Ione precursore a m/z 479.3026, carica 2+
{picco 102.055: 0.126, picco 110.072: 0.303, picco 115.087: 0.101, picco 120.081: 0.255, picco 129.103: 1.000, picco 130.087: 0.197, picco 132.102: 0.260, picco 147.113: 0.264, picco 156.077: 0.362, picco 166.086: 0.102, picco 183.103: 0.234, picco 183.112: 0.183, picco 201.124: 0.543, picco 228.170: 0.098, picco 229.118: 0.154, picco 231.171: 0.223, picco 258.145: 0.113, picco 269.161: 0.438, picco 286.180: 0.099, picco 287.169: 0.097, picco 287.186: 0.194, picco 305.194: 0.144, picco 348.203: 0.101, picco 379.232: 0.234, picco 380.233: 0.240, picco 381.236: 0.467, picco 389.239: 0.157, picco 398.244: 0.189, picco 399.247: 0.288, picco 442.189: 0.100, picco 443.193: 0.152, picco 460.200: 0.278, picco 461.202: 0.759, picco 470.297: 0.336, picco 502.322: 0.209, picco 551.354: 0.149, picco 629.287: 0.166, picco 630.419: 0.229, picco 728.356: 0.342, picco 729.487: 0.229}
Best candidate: EVVKLLEK
Confidence: 99%
Modifications: none
Molecular formula: C44H80N10O13
Theoretical neutral mass: 956.5906 Da
Precursor mass error: +0.0 ppm
Share of listed intensity explained: 37%
Cleavages seen: 5 of 7
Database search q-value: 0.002
Neutral mass: 956.591 Da
Fragment ions:
a1+	102.055
y1-H2O+	129.103
y1-NH3+	130.087
y1+	147.113
a2+	201.124
b2+	229.118
y2-H2O+	258.145
y3+	389.239
prec-H2O++	470.297
y4+	502.322
b5-H2O+	551.354
y5+	630.419
y6+	729.487

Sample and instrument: The material is from Arabidopsis thaliana. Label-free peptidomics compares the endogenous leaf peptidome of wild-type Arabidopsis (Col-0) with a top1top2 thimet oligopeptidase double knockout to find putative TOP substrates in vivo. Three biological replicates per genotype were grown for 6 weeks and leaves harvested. The proteins underwent trypsin digestion. Instrument for these spectra: Q Exactive HF-X.